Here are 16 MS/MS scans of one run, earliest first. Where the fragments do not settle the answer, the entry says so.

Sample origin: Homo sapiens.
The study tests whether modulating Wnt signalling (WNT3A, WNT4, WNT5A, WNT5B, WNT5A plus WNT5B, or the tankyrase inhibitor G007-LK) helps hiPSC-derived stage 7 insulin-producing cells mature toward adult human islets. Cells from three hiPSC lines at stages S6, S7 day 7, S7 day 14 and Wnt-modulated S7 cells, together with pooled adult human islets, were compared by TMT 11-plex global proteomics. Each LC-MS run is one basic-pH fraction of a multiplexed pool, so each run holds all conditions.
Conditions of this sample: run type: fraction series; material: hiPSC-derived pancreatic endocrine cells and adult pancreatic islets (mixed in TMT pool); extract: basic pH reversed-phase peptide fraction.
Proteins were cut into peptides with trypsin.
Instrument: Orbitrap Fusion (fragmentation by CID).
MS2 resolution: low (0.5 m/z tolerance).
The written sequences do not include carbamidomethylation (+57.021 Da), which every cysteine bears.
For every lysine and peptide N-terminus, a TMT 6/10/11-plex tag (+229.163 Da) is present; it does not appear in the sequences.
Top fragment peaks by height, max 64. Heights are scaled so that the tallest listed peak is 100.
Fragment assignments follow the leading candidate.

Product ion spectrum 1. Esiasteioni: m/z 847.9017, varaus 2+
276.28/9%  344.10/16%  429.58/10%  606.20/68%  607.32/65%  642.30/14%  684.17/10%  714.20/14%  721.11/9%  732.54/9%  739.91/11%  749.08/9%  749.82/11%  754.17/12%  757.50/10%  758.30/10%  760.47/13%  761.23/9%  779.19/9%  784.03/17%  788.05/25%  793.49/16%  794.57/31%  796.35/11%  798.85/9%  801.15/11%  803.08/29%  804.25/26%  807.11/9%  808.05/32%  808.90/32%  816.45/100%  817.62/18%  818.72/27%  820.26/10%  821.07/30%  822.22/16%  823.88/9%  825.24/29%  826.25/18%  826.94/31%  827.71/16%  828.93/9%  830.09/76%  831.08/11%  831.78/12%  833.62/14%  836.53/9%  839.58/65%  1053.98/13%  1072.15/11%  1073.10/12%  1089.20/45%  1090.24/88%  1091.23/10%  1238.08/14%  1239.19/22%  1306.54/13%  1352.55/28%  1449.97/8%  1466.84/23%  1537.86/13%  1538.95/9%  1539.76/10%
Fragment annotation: 276.28 is y(2), 344.10 is b(1), 606.20 is y(5), 642.30 is b(4), 721.11 is y(6)
Assignment: NLGQSNMDSENTR, near certain
Formula: C63[13C]4H112N21[15N]O27S
Species: Homo sapiens

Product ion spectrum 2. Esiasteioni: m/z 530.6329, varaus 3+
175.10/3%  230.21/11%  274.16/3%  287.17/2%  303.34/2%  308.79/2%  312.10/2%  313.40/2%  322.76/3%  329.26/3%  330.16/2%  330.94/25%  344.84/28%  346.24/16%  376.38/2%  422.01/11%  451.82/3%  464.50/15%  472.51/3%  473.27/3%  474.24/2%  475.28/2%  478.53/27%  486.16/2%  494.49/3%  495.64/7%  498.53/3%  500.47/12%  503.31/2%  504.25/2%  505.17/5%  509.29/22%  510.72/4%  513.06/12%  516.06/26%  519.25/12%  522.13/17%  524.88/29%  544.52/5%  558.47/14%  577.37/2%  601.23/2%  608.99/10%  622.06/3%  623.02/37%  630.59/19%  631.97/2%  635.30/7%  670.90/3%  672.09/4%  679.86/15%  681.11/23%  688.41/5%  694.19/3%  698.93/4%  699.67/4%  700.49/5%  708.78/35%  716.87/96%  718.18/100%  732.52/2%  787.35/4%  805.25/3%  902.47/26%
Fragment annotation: 175.10 is y(1), 303.34 is a(1), 344.84 is b(2) 2+, 346.24 is y(3), 422.01 is b(4) 2+, 451.82 is y(8) 2+, 475.28 is y(4), 478.53 is b(5) 2+, 524.88 is parent-H2O 3+, 558.47 is b(6) 2+, 623.02 is b(7) 2+, 630.59 is y(9) 2+, 635.30 is y(5), 679.86 is b(8) 2+, 688.41 is b(2), 708.78 is b(9) 2+, 902.47 is y(8)
Assignment: TKPGICENGR, near certain
Formula: C61[13C]8H118N18[15N]2O20S

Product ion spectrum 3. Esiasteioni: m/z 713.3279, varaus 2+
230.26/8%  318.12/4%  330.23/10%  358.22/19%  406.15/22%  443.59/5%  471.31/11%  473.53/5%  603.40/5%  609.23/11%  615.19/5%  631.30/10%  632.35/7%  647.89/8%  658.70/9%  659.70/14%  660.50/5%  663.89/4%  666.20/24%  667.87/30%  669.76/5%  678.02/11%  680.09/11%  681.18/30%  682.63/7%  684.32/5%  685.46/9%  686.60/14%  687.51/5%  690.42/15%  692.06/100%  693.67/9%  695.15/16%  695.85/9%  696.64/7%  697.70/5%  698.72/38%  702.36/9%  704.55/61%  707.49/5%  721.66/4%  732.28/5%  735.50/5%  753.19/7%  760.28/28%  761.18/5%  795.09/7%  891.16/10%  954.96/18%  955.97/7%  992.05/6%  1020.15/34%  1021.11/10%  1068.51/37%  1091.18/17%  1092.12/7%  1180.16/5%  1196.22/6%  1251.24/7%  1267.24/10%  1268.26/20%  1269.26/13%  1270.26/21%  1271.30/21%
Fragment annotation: 318.12 is y(2)-NH3, 330.23 is a(1), 358.22 is b(1), 406.15 is y(3), 471.31 is b(2), 603.40 is a(3), 631.30 is b(3), 666.20 is y(5), 704.55 is parent-H2O 2+, 732.28 is a(4), 760.28 is b(4), 761.18 is b(4) iso1, 795.09 is y(6), 891.16 is b(5), 1020.15 is b(6), 1021.11 is b(6) iso1, 1068.51 is y(8)
Assignment: QLCEMEACR, near certain
Formula: C53[13C]4H97N16[15N]O19S3
Species: Homo sapiens

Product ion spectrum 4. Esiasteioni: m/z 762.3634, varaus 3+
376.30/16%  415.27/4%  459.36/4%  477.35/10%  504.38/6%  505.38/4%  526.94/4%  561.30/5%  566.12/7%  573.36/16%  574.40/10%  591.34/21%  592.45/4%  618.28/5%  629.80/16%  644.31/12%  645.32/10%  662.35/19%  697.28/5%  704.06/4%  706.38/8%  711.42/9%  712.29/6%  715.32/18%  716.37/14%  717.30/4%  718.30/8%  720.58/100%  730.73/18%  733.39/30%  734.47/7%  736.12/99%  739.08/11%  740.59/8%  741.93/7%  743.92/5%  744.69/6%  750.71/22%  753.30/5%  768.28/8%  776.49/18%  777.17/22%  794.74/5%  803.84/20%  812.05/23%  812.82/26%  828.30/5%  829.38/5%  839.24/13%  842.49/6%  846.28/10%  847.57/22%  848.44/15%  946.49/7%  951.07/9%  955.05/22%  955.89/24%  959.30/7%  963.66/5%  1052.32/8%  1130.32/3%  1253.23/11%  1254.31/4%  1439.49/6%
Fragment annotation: 376.30 is y(1), 459.36 is y(2)-H2O, 477.35 is y(2), 561.30 is b(8)-H2O 2+, 573.36 is y(3)-H2O, 591.34 is y(3), 592.45 is y(3) iso1, 618.28 is b(9)-H2O 2+, 644.31 is y(4)-H2O, 662.35 is y(4), 711.42 is b(10)-H2O 2+, 715.32 is y(5)-H2O, 720.58 is b(10) 2+, 733.39 is y(5), 734.47 is y(5) iso1, 777.17 is b(11) 2+, 812.82 is b(12) 2+, 946.49 is b(15)-H2O 2+, 955.89 is b(15) 2+, 1052.32 is b(7), 1439.49 is b(10)
Assignment: CDDDSETSNWIAANTK, near certain
Formula: C89[13C]8H151N23[15N]2O36S
Species: Homo sapiens

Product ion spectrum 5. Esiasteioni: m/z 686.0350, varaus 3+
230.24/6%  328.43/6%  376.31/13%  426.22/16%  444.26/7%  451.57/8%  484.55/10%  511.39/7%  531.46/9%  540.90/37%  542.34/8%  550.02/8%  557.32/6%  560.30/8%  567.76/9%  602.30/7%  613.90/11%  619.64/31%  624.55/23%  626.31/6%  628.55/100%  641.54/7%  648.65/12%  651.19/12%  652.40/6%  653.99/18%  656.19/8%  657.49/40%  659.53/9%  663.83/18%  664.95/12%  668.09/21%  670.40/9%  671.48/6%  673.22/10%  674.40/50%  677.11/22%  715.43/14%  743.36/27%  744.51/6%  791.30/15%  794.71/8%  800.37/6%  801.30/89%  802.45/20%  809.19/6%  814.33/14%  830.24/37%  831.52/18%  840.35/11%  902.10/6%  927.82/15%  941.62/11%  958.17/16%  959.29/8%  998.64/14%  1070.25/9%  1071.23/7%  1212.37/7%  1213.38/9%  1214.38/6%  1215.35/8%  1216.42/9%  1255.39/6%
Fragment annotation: 540.90 is b(8)-H2O 2+, 550.02 is b(8) 2+, 560.30 is b(3), 613.90 is b(9) 2+, 628.55 is y(11) 2+, 656.19 is b(4)-NH3, 657.49 is b(10) 2+, 673.22 is b(4), 743.36 is y(6), 744.51 is y(6) iso1, 801.30 is b(5), 802.45 is b(5) iso1, 830.24 is y(7), 941.62 is b(15) 2+, 958.17 is y(8), 959.29 is y(8) iso1, 1255.39 is y(11)
Assignment: NESLQPSLQSPQTELR, very likely
Formula: C84[13C]4H147N24[15N]O31
Species: Homo sapiens

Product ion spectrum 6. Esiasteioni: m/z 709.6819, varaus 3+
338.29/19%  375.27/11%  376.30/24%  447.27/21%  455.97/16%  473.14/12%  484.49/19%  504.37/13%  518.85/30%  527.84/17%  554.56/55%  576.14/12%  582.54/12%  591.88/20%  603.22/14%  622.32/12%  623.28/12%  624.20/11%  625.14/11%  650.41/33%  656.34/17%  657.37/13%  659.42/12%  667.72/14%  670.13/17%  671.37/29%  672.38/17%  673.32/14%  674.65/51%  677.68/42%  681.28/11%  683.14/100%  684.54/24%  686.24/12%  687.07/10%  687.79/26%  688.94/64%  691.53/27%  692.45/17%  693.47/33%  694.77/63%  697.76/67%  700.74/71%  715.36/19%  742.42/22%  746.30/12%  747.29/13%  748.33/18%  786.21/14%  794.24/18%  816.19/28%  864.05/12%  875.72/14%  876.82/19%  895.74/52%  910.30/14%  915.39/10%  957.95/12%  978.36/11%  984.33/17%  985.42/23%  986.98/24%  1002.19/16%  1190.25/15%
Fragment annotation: 375.27 is y(3), 527.84 is b(10) 2+, 554.56 is b(11)-H2O 2+, 591.88 is b(12) 2+, 656.34 is b(13) 2+, 693.47 is y(14) 2+, 697.76 is b(14)-H2O 2+, 715.36 is y(6), 742.42 is b(6), 876.82 is b(17) 2+, 910.30 is b(8), 985.42 is y(9)-NH3
Assignment: APGGDDPAGSAGETPGWLSR, very likely
Formula: C88[13C]4H140N25[15N]O32
Species: Homo sapiens

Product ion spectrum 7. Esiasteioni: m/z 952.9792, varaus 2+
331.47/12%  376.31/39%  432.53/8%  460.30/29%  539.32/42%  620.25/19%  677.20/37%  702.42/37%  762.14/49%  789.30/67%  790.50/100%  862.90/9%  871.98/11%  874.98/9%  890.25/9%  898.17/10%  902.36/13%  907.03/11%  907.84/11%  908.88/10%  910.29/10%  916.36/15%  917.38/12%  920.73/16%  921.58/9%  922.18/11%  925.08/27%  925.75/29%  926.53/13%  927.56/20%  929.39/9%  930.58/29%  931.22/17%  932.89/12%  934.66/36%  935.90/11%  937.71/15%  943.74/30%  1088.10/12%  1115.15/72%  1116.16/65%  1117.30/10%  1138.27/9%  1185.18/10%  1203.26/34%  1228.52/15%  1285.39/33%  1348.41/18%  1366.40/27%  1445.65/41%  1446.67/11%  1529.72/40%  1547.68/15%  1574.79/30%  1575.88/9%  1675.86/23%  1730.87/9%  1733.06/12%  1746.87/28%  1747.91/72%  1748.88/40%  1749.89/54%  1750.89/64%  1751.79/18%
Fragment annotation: 376.31 is y(1), 460.30 is b(2), 539.32 is y(2), 620.25 is b(3), 677.20 is b(4), 702.42 is y(3), 789.30 is y(4), 790.50 is b(5), 1228.52 is y(7), 1285.39 is y(8), 1366.40 is b(9), 1445.65 is y(9), 1446.67 is y(9) iso1, 1529.72 is b(10), 1574.79 is y(10), 1575.88 is y(10) iso1
Assignment: TECGLYYSYYK, near certain
Formula: C83[13C]8H131N15[15N]2O25S
Species: Homo sapiens

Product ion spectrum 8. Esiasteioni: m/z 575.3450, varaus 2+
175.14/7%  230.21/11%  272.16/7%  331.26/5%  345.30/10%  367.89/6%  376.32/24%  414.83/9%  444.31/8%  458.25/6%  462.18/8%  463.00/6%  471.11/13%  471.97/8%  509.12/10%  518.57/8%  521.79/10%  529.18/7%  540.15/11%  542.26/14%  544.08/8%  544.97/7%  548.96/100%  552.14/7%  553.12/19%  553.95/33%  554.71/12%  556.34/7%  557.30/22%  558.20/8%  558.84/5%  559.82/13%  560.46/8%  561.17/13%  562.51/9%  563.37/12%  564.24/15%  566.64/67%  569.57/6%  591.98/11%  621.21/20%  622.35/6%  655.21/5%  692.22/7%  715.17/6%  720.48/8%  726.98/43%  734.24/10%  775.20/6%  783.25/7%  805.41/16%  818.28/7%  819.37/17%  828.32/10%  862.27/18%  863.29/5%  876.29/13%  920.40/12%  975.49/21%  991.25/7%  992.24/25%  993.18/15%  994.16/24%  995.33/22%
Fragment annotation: 175.14 is y(1), 345.30 is b(1), 458.25 is b(2), 529.18 is y(4), 566.64 is parent-H2O 2+, 621.21 is b(3), 622.35 is b(3) iso1, 692.22 is y(5), 734.24 is b(4), 805.41 is y(6), 862.27 is b(5), 863.29 is b(5) iso1, 975.49 is b(6)
Assignment: DLYLQLR, near certain
Formula: C50[13C]4H89N12[15N]O14
Species: Homo sapiens

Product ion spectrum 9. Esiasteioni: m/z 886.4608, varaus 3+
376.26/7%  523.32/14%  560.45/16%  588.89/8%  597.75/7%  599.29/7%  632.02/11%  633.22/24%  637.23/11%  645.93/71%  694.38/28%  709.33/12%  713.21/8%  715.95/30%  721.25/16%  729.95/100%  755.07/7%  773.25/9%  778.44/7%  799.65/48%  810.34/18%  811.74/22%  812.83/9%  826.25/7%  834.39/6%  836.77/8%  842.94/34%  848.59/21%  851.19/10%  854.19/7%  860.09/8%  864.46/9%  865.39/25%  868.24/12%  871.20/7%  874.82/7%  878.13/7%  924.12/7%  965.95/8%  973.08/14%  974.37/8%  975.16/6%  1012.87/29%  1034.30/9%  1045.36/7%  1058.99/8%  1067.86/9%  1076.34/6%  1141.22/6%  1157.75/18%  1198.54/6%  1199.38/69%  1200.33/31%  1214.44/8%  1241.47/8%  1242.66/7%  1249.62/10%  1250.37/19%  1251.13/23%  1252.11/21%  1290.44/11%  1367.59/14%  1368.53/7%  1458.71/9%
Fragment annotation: 376.26 is y(1), 523.32 is y(2), 560.45 is b(5) 2+, 588.89 is b(6) 2+, 633.22 is b(3), 645.93 is b(7) 2+, 694.38 is b(8) 2+, 709.33 is y(3), 721.25 is b(9)-NH3 2+ or b(9)-H2O 2+, 729.95 is b(9) 2+, 778.44 is b(10) 2+, 810.34 is y(4), 842.94 is b(11) 2+, 965.95 is b(13)-H2O 2+, 1012.87 is y(13) 2+, 1058.99 is b(14)-H2O 2+, 1067.86 is b(14) 2+, 1199.38 is y(7), 1200.33 is y(7) iso1, 1290.44 is b(7), 1367.59 is y(9), 1368.53 is y(9) iso1, 1458.71 is b(9)
Assignment: CQDKEGNPAPEYTWFK, near certain
Formula: C112[13C]12H184N25[15N]3O34S
Species: Homo sapiens

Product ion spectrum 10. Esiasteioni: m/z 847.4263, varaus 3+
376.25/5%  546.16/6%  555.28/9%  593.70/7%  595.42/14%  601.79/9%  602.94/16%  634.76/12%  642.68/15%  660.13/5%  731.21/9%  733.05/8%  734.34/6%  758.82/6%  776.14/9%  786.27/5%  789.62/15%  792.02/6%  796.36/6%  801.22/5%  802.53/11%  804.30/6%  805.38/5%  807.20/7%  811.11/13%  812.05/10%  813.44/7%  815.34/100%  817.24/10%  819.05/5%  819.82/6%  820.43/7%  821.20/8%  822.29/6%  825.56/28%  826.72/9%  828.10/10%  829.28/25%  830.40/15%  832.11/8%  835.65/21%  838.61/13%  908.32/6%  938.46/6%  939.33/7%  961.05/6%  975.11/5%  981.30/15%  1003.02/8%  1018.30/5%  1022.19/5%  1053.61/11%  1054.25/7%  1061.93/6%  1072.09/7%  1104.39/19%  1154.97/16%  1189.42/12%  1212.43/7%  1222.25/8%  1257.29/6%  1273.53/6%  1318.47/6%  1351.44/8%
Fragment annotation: 555.28 is b(8) 2+, 595.42 is y(9) 2+, 602.94 is b(9)-H2O 2+, 660.13 is y(10) 2+, 817.24 is y(13) 2+, 908.32 is b(6), 1054.25 is b(15) 2+, 1104.39 is b(16) 2+, 1154.97 is b(17) 2+, 1189.42 is y(9), 1351.44 is b(10)
Assignment: DGVM[Oxidation]EMNSIEPAKETTTNV, likely; DGVMEM[Oxidation]NSIEPAKETTTNV, long shot
Too few site-determining ions to place the modification firmly.
Species: Homo sapiens

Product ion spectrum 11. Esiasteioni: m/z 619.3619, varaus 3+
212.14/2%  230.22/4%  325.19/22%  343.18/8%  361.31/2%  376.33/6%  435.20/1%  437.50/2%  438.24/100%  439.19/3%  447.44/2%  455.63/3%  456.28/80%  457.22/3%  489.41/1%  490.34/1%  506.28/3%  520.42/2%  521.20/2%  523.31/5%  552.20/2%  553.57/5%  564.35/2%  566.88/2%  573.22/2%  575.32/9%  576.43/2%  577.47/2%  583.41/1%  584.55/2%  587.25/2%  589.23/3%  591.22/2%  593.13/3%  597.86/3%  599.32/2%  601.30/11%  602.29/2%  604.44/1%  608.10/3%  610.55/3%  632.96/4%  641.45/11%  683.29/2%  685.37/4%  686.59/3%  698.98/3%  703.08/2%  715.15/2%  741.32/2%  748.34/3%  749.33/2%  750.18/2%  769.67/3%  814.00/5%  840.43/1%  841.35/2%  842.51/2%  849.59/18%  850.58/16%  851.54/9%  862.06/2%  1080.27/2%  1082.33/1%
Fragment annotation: 343.18 is b(4)-H2O 2+, 376.33 is y(1), 575.32 is b(3), 576.43 is b(3) iso1, 577.47 is y(5) 2+, 641.45 is y(6) 2+, 685.37 is b(4)-H2O, 698.98 is y(7) 2+
Assignment: MVDQLFCKK, very likely
Formula: C75[13C]12H145N16[15N]3O20S2
Species: Homo sapiens

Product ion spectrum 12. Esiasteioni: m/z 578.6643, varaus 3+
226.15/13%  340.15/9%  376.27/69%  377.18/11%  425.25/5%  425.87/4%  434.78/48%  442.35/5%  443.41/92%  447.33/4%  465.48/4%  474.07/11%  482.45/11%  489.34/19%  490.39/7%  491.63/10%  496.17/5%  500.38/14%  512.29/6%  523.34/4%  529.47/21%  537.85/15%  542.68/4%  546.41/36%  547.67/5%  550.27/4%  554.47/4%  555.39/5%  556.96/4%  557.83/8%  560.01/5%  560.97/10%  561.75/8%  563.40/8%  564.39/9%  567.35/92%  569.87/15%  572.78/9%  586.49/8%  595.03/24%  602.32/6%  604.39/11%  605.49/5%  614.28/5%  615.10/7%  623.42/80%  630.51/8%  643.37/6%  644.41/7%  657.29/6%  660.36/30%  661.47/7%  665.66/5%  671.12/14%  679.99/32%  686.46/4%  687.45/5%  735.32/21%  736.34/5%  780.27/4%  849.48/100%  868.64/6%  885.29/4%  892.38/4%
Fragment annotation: 376.27 is y(1), 377.18 is y(1) iso1, 425.25 is b(5) 2+, 443.41 is y(6) 2+, 474.07 is b(6) 2+, 489.34 is y(2), 490.39 is y(2) iso1, 500.38 is y(7) 2+, 537.85 is b(7) 2+, 546.41 is y(3), 572.78 is parent-H2O 3+, 595.03 is b(8) 2+, 604.39 is b(3), 605.49 is b(3) iso1, 623.42 is b(9) 2+, 643.37 is y(4)-NH3, 660.36 is y(4), 661.47 is y(4) iso1, 671.12 is b(10)-H2O 2+, 679.99 is b(10) 2+, 735.32 is b(4), 736.34 is b(4) iso1, 849.48 is b(5)
Assignment: NFLMNPQNGLK, near certain
Formula: C72[13C]8H130N18[15N]2O20S
Species: Homo sapiens

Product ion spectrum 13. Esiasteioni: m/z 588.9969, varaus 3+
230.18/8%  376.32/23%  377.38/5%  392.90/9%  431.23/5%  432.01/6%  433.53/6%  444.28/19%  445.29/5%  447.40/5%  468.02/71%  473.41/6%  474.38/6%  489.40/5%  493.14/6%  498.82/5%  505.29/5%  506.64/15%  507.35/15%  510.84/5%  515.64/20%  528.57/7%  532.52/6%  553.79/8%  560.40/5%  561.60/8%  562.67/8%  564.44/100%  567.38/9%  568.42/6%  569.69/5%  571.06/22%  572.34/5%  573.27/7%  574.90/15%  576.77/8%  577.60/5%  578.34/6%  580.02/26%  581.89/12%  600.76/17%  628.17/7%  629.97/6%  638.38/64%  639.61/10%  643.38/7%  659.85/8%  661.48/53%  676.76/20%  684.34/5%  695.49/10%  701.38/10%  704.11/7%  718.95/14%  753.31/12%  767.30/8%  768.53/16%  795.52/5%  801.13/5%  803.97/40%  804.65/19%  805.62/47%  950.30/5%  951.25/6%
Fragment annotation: 376.32 is y(1), 392.90 is b(5) 2+, 444.28 is b(2), 445.29 is b(2) iso1, 506.64 is b(7) 2+, 507.35 is y(2), 564.44 is b(8) 2+, 629.97 is b(9) 2+, 638.38 is y(3), 661.48 is y(9) 2+, 695.49 is b(10) 2+, 718.95 is y(10) 2+, 753.31 is y(4)
Assignment: VDALRVEDMMK, near certain
Formula: C70[13C]8H135N17[15N]2O22S2
Species: Homo sapiens

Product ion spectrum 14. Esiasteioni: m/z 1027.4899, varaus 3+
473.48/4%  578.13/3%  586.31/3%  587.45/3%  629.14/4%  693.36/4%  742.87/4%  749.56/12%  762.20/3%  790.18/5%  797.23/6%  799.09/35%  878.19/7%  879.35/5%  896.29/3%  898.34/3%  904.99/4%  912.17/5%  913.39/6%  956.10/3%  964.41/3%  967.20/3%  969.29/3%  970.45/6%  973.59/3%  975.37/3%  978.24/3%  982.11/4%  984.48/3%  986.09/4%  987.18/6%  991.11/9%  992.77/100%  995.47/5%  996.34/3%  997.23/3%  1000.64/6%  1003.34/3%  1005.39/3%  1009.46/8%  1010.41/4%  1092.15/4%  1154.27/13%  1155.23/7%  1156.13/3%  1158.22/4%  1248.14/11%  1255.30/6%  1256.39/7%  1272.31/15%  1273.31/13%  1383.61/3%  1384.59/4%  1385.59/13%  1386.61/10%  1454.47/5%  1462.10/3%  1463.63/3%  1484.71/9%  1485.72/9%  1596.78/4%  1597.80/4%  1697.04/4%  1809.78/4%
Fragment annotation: 742.87 is y(12) 2+, 749.56 is b(11) 2+, 797.23 is y(6), 799.09 is b(12) 2+, 878.19 is b(6), 879.35 is b(6) iso1, 912.17 is y(7), 913.39 is y(15) 2+, 991.11 is b(7), 1154.27 is b(8), 1155.23 is b(8) iso1, 1158.22 is y(9), 1272.31 is y(10), 1273.31 is y(10) iso1, 1383.61 is b(10), 1385.59 is y(11) or b(22) 2+, 1484.71 is y(12), 1485.72 is y(12) iso1
Assignment: GPSYEDLYTQNVVINMDDQEDLHR, very likely
Formula: C129[13C]4H203N34[15N]O47S
Species: Homo sapiens

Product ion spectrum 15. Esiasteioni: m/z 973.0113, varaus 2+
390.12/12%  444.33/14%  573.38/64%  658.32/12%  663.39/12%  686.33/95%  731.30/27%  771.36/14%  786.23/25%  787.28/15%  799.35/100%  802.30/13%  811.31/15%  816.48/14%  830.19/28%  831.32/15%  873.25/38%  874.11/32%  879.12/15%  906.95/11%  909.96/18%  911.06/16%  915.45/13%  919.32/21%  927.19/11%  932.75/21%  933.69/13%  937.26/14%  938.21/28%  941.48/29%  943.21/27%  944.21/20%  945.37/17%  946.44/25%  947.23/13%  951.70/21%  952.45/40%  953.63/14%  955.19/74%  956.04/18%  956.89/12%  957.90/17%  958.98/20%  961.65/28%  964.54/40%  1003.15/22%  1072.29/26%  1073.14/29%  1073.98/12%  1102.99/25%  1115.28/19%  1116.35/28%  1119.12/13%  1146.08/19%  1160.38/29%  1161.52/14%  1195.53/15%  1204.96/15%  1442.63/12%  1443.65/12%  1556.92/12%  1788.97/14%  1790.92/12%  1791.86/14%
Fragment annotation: 390.12 is b(1), 731.30 is b(4), 786.23 is y(7), 787.28 is y(7) iso1, 802.30 is a(5), 830.19 is b(5), 831.32 is b(5) iso1, 873.25 is y(8), 915.45 is a(6), 943.21 is b(6), 944.21 is b(6) iso1, 1072.29 is b(7), 1115.28 is y(10), 1442.63 is y(13), 1443.65 is y(13) iso1
Assignment: CLNNVIESPGLNVMR, very likely
Formula: C79[13C]4H142N23[15N]O25S2
Species: Homo sapiens

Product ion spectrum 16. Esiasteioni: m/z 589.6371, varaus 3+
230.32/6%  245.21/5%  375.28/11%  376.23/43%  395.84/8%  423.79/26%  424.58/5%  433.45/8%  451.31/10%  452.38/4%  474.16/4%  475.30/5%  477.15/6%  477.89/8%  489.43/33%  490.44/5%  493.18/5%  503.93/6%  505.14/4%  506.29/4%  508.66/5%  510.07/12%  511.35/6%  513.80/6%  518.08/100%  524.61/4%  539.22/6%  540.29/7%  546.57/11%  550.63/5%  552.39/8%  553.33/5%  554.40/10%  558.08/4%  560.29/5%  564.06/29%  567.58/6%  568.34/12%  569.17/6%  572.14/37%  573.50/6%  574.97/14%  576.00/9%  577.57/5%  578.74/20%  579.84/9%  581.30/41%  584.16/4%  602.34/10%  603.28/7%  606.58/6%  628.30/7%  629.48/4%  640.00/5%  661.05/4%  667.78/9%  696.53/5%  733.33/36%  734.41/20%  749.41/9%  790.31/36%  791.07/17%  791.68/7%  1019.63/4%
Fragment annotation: 375.28 is b(4) 2+, 395.84 is y(7) 2+, 423.79 is b(5) 2+, 489.43 is b(6) 2+ or b(2), 493.18 is y(4), 510.07 is y(9) 2+, 572.14 is b(8)-H2O 2+, 581.30 is b(8) 2+, 602.34 is b(3), 640.00 is y(11) 2+, 749.41 is b(4), 790.31 is y(7)
Assignment: CVLM[Oxidation]PMPSLGFNR, toss-up; CVLMPM[Oxidation]PSLGFNR, long shot
Too few site-determining ions to place the modification firmly.
Species: Homo sapiens